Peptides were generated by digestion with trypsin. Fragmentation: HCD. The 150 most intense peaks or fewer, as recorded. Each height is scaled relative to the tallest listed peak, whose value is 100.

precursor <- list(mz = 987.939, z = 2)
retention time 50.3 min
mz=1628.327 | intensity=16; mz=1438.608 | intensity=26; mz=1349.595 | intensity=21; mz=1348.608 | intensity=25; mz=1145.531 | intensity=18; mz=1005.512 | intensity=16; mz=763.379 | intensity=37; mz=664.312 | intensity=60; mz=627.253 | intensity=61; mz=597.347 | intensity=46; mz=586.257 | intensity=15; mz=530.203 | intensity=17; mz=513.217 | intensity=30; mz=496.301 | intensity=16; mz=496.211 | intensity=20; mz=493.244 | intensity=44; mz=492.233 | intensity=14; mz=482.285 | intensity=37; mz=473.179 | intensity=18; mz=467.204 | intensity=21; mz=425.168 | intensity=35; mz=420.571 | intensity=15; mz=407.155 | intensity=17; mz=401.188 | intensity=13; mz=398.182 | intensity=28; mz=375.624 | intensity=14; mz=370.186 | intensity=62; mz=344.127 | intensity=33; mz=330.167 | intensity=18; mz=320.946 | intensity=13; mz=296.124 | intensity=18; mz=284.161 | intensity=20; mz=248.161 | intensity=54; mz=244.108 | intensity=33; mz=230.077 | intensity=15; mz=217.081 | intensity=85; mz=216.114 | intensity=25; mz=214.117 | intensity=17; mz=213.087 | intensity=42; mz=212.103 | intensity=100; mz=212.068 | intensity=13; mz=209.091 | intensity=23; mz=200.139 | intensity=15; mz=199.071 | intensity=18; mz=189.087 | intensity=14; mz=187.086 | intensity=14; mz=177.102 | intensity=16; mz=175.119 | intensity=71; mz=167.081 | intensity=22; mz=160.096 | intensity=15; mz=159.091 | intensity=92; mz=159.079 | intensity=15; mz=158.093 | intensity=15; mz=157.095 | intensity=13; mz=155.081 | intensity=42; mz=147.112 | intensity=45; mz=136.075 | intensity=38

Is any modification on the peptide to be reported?
No modifications to list.

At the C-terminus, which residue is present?
Lysine, written K.

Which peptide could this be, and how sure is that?
PGGWNDPDMLEVGNGGMTK
Confidence in the match: confident, 99%
Could also be: none

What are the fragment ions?
mz,ion
147.112,y1
248.161,y2
493.244,y5
664.312,y7
763.379,y8
1005.512,y10
1348.608,y13
155.081,b2
212.103,b3
398.182,b4
627.253,b6
370.186,a4
344.127,PDM internal
473.179,GWND internal
586.257,PDMLE internal
159.091,Imm-W
160.096,Imm-W+i

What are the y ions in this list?
y1, y2, y5, y7, y8, y10 and y13.

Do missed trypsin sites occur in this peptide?
Missed sites: 0.